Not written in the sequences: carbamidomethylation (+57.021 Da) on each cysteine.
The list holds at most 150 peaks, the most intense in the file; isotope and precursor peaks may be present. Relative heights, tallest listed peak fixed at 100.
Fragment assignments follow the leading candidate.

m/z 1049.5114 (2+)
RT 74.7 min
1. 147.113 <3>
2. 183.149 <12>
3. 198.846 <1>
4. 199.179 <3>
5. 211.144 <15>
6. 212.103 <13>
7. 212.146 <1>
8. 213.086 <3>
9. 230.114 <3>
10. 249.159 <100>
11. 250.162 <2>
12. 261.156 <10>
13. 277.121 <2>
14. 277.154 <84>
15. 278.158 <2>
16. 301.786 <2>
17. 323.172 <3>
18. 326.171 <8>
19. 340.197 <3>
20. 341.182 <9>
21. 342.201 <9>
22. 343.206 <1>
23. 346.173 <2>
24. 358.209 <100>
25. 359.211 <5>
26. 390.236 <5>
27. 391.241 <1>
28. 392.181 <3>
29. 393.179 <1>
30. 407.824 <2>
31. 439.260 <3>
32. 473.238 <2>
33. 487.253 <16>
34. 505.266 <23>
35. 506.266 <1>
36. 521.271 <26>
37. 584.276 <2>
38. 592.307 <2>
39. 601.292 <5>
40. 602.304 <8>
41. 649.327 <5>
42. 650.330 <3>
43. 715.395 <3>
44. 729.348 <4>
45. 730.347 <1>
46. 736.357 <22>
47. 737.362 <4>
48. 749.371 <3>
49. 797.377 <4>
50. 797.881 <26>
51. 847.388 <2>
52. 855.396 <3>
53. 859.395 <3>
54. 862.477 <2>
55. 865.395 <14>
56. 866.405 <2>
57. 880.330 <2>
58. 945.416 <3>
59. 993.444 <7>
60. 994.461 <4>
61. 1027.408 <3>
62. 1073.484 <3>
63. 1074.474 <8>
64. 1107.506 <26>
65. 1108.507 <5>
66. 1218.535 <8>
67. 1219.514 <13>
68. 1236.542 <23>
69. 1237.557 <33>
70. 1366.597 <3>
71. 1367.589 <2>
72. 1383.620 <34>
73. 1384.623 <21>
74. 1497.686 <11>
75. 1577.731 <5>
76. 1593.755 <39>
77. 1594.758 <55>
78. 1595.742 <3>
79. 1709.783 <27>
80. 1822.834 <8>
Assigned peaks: 147.113 is y1, 261.156 is y2, 358.209 is y3, 521.271 is y4, 592.307 is y5, 649.327 is y6, 736.357 is y7, 865.395 is y8, 993.444 is y9, 1107.506 is y10, 1236.542 is y11, 1383.620 is y12, 1593.755 is y14, 797.377 is y14 2+, 277.154 is b2, 390.236 is b3, 505.266 is b4, 715.395 is b6, 862.477 is b7, 1577.731 is b14, 340.197 is y3-H2O, 341.182 is y3-NH3, 847.388 is y8-H2O, 1218.535 is y11-H2O, 1219.514 is y11-NH3, 1366.597 is y12-NH3, 487.253 is b4-H2O, 249.159 is a2, 183.149 is int. PL-CO, 211.144 is int. PL, 212.103 is int. PN, 213.086 is int. DP, 326.171 is int. LDP, 342.201 is int. LLD, 473.238 is int. DPLF, 212.146 is int. PL 13C, 250.162 is a2 13C, 278.158 is b2 13C, 343.206 is int. LLD 13C, 359.211 is y3 13C, 391.241 is b3 13C, 506.266 is b4 13C, 650.330 is y6 13C, 737.362 is y7 13C, 866.405 is y8 13C, 1108.507 is y10 13C, 1237.557 is y11 13C, 1367.589 is y12-NH3 13C, 1384.623 is y12 13C, 1594.758 is y14 13C
Likeliest peptide: YLLDPLFENQESGAYPNK
Estimated probability: 99%
Not ruled out: none close
PTMs: none | Elemental formula: C96H140N22O31 | Theoretical neutral mass: 2097.0055 Da | Share of listed intensity explained: 84% | Bonds covered: 15 of 17 | Source protein: Glutaminase GtaA (SMACR_06286, A0A8S8ZZ04) | Position in protein: 404-421 | Taxon: Sordaria macrospora | Stretches of unproven order: Y1-L2, P5-L6

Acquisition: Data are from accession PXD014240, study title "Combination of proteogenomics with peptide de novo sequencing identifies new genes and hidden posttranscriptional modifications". Sampled organism(s): Sordaria macrospora. Sample details: strain: R19027 (wild type); genotype: wild type; genome: PRJNA391581; material: mycelium; time: 7 days; medium: BMM liquid medium; method: trypsin digestion, pH 8. The peptides come from proteins digested with trypsin.